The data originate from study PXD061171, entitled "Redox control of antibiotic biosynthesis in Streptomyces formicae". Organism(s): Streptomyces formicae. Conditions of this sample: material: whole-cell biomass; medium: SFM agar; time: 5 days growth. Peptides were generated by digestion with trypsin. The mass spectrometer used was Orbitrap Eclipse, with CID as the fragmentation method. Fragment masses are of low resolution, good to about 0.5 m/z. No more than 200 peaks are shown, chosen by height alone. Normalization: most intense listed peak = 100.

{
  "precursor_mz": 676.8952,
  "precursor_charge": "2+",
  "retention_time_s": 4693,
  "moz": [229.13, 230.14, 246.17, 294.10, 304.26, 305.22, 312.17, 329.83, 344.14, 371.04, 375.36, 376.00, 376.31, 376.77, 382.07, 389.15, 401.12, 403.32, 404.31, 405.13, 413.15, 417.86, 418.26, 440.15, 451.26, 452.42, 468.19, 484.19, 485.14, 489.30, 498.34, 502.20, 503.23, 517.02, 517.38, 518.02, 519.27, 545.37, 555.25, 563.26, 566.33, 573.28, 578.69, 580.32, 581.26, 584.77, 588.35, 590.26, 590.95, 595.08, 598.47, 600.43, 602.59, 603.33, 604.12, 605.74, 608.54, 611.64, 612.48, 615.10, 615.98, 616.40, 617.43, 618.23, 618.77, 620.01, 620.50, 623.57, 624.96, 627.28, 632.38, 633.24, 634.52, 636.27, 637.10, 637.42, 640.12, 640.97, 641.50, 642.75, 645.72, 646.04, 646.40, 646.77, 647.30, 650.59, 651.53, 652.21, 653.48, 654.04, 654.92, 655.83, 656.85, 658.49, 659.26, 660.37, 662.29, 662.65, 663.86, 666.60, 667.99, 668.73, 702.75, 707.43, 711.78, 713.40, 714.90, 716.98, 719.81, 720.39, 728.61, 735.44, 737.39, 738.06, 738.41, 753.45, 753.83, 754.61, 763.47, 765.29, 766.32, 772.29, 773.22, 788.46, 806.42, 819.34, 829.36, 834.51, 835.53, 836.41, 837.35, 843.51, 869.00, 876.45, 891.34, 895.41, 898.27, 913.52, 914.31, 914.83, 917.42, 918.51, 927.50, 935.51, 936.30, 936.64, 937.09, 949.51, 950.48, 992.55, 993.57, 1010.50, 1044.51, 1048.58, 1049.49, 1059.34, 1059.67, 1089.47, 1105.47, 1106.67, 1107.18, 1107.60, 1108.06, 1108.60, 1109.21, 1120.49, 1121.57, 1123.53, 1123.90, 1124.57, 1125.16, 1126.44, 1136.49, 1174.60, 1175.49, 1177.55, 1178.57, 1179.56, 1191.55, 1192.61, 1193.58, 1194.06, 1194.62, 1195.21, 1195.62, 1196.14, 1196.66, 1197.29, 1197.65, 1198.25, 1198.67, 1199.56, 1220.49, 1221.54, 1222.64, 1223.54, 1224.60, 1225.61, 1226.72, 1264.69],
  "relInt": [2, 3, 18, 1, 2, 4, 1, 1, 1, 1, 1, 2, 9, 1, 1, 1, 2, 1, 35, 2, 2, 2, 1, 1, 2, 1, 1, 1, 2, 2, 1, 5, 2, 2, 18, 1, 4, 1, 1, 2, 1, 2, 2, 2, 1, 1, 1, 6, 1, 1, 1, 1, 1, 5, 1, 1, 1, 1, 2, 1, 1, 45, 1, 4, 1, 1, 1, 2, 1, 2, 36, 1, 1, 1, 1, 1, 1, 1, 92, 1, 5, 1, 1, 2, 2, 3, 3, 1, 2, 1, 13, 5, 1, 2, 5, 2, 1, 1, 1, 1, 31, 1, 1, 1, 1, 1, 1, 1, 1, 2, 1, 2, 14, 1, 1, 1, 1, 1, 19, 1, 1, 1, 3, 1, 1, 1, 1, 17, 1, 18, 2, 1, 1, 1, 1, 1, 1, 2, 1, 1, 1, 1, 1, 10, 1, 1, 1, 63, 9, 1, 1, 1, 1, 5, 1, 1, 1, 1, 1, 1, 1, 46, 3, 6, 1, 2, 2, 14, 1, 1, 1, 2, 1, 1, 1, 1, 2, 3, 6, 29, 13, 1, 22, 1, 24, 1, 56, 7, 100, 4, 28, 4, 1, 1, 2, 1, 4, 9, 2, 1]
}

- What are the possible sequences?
  (tmtpro)-VLVFATGDRA
Match probability: 0.99
Lower-ranked matches: nothing close

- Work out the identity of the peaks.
  949.51 [y9], 1107.60 [b8], 616.40 [b3], 632.38 [b9(2+)], 404.31 [b1], 667.99 [precursor-H2O(2+)], 763.47 [b4], 517.38 [b2], 246.17 [y2], 836.41 [y8], 834.51 [b5], 737.39 [y7], 935.51 [b6], 376.31 [a1], 950.48 [y9 13C], 590.26 [y6], 502.20 [y5-NH3], 519.27 [y5], 405.13 [b1 13C], 503.23 [y5-NH3 13C], 489.30 [a2], 837.35 [y8 13C], 617.43 [b3 13C], 835.53 [b5 13C]

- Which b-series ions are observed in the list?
  b1, b2, b3, b4, b5, b6, b8 and b9.

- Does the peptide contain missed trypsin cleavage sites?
  1 left uncut: after R9.

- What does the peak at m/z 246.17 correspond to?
  The m/z 246.17 peak is y2, meaning the last 2 residues (RA), charge 1+.